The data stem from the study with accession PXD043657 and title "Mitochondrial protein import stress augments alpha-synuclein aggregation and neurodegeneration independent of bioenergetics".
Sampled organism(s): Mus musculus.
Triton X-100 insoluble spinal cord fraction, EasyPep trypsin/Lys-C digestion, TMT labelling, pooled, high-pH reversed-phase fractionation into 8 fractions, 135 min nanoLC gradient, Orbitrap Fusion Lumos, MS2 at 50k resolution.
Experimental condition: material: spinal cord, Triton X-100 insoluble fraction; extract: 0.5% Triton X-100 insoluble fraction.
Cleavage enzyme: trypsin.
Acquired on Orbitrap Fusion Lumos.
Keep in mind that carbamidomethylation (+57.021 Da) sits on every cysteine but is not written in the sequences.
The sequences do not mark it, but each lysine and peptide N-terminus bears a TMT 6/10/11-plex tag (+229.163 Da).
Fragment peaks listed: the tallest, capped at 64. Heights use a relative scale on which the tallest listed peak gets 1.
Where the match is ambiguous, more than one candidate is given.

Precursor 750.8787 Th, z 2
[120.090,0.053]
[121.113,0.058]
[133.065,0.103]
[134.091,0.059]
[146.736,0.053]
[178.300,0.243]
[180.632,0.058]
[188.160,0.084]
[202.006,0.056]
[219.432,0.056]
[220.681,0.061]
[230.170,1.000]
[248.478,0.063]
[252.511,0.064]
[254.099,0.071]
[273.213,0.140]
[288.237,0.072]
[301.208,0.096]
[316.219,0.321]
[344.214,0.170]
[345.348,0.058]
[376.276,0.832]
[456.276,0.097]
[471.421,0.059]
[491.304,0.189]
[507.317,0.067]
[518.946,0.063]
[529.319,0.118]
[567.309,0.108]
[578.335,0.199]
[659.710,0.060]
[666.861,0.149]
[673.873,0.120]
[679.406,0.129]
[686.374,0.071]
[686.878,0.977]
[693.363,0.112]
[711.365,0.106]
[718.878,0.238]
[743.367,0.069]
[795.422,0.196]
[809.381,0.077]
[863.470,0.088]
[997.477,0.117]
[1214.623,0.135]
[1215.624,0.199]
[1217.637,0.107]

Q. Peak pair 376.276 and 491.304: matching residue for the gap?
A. The difference is 115.028, which corresponds to aspartate (D), residue mass 115.027.

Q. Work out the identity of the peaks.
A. 376.28 -> y1+ | 491.30 -> y2+ | 578.34 -> y3+ | 693.36 -> y4+ | 863.47 -> y6+ | 344.21 -> b1+ | 316.22 -> a1+ | 718.88 -> prec-CH4SO++ | 230.17 -> whole tag

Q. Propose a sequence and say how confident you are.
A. NM[Oxidation]M[Oxidation]GLDSDK - very strong

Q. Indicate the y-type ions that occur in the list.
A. y1, y2, y3, y4 and y6.